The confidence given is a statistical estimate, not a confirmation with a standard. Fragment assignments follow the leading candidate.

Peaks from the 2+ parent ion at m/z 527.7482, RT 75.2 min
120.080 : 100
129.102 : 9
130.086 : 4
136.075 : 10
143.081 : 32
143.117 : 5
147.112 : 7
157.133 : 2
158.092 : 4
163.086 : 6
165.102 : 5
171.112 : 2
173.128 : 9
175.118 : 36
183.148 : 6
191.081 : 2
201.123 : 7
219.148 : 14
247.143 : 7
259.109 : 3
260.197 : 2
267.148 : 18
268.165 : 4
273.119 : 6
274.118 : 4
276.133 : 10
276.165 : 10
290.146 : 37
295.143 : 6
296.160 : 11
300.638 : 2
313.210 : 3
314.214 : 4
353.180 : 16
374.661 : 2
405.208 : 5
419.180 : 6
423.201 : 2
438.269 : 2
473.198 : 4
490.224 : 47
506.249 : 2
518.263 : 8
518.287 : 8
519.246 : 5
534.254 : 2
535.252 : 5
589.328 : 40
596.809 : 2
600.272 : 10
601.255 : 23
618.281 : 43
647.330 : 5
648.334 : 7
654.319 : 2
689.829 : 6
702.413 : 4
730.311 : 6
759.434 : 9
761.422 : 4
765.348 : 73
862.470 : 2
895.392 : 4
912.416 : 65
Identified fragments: 175.118 [y1] | 490.224 [y4] | 618.281 [y5] | 912.416 [y7] | 143.081 [b1] | 290.146 [b2] | 765.348 [b6] | 158.092 [y1-NH3] | 273.119 [y2-NH3] | 473.198 [y4-NH3] | 600.272 [y5-H2O] | 601.255 [y5-NH3] | 300.638 [y5-H2O(2+)] | 374.661 [y6-NH3(2+)] | 895.392 [y7-NH3] | 267.148 [internal FF-CO] | 276.133 [internal FQ] | 295.143 [internal FF] | 423.201 [internal FFQ] | 120.080 [imm(F)]
Likeliest peptide: [+43.0058]-VFFQAEDR [almost certain]
Mods: carbamylation on the N-terminus; Calculated monoisotopic mass: 1053.4880 Da; Source protein: Activator of basal transcription 1 (ABT1, Q9ULW3); Neutral mass: 1053.482 Da; Residues the ladder does not order: A5-E6

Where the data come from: Source species: Homo sapiens. The sample: run type: fraction series; strain: HEK293; material: cells; dose: 1 mg peptide; fraction: 01. Cleaved with trypsin. Which fragmentation method? HCD.